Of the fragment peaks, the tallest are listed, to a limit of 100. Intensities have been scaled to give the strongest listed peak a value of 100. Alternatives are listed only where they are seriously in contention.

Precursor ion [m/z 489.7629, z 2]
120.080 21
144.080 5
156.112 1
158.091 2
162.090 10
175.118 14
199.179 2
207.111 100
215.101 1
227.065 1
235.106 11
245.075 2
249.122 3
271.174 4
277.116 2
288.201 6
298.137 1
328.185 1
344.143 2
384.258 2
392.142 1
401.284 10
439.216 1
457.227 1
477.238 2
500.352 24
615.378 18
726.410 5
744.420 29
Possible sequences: {"SFEDVLIR": "high, 99%"}
Chemical formula: C44H71N11O14; Bonds covered: 6 of 7; Source protein: EF-hand calcium-binding domain-containing protein 4A (CRACR2B, Q8N4Y2); Observed mass: 977.511 Da; Order taken from the database: S1-F2
Annotated peaks: imm. F 120.08; y1-NH3 158.09; y1 175.12; a2 207.11; internal DV 215.10; internal ED-H2O 227.07; b2 235.11; internal ED 245.08; internal FE-CO 249.12; y2-NH3 271.17; internal FE 277.12; y2 288.20; internal DVL 328.19; internal EDV 344.14; y3-NH3 384.26; internal FED 392.14; y3 401.28; internal EDVL 457.23; y4 500.35; y5 615.38; y6-H2O 726.41; y6 744.42

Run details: Organism(s): Homo sapiens. Ions fragmented via HCD.